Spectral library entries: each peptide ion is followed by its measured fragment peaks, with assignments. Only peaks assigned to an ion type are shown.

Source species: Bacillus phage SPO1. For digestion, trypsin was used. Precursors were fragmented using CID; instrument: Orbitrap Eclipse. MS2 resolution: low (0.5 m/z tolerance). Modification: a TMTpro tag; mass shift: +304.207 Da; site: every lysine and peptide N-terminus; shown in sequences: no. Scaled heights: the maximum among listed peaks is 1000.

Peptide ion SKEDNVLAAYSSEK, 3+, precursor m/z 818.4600
451.27 = 181 = y1
534.75 = 338 = b4 2+
580.16 = 82 = y2
641.35 = 334 = b6 2+
667.24 = 262 = y3
697.88 = 563 = b7 2+
733.29 = 652 = b8 2+
754.19 = 395 = y4
755.15 = 55 = y4 isotope
768.89 = 1000 = b9 2+
806.48 = 115 = b2-H2O or y12-H2O 2+
850.11 = 181 = b10 2+
893.98 = 286 = b11 2+
917.20 = 302 = y5
918.14 = 101 = y5 isotope
988.30 = 192 = y6
989.26 = 78 = y6 isotope
992.88 = 99 = b13-H2O 2+
1059.13 = 143 = y7
1385.47 = 91 = y10
ID confidence: confident, 99%

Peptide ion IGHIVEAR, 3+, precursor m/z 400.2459
246.11 = 250 = y2
306.84 = 1000 = b3 2+
362.53 = 25 = y6 2+
363.35 = 481 = b4 2+
390.09 = 23 = a1
412.88 = 94 = b5 2+
447.12 = 32 = a2
474.06 = 567 = y4
477.43 = 367 = b6 2+
587.09 = 249 = y5
612.17 = 244 = b3
ID confidence: confident, 98%

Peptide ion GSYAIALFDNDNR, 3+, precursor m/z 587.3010
398.69 = 206 = b5 2+
404.07 = 27 = y3
434.16 = 884 = b6 2+
447.23 = 97 = y7 2+
482.47 = 36 = y8 2+
490.71 = 1000 = b7 2+
518.10 = 67 = y4
564.18 = 496 = b8 2+
616.03 = 45 = y5-NH3
632.97 = 226 = y5
633.99 = 41 = y5 isotope
683.04 = 88 = b4
779.98 = 392 = y6
781.02 = 102 = y6 isotope
793.32 = 44 = b12 2+
796.06 = 72 = b5
867.06 = 122 = b6
868.13 = 51 = b6 isotope
893.01 = 114 = y7
894.08 = 30 = y7 isotope
980.29 = 45 = b7
ID confidence: confident, 99%

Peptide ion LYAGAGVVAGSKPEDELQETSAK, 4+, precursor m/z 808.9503
451.10 = 629 = y1
452.10 = 125 = y1 isotope
468.73 = 111 = b7 2+
505.09 = 51 = y2-NH3
518.31 = 174 = b8 2+
522.10 = 392 = y2
523.05 = 113 = y2 isotope
553.79 = 164 = b9 2+
605.23 = 208 = y8 2+
609.18 = 165 = y3
610.25 = 52 = y3 isotope
710.23 = 82 = y4
775.51 = 144 = y11 2+
833.05 = 129 = b12-H2O 2+
841.89 = 1000 = b12 2+
1063.84 = 82 = y14 2+
1133.63 = 76 = b17 2+
ID confidence: confident, 99%